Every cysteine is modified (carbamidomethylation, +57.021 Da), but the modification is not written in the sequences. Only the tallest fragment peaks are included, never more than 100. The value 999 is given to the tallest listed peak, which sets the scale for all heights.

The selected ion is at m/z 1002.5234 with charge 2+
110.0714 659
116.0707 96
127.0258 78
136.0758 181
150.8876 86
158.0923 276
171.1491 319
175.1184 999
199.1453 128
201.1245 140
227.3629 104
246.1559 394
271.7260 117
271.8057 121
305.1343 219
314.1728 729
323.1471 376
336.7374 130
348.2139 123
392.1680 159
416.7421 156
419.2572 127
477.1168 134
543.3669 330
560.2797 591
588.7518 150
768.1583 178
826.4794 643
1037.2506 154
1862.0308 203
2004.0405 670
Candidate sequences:
- VVDIASYNCRPGEVIGVR 0.90
Modified residues: only the fixed ones | Calculated mass: 2003.0258 Da | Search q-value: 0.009 | Protein: Small ribosomal subunit protein uS4 (rpsD, Q31N52) | Residues: 123-140 | Protein's organism: Synechococcus elongatus | Precursor neutral mass: 2003.032 Da | Residues the ladder does not order: I4-R10, P11-E13, V14-V17
Explained peaks:
Imm-Y 136.0758
y1-17 158.0923
a2 171.1491
y1 175.1184
b2 199.1453
b3 314.1728
y5 543.3669
y8 826.4794
prec 2004.0405

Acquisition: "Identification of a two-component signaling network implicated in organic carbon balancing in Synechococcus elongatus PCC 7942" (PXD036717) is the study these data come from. Species of origin: Synechococcus elongatus PCC 7942 = FACHB-805. The sample: strain: PCC 7942; material: cells; genotype: sucrose export strain (CscB-SPS); extract: streptavidin-enriched biotinylated proteins; comparison: RpaA-APEX2 bait versus parent strain without fusion. The protease used was trypsin. The mass spectrometer used for acquisition was Q Exactive. The peak lists were processed by MaxQuant, which moves fragments of known charge to their 1+ m/z.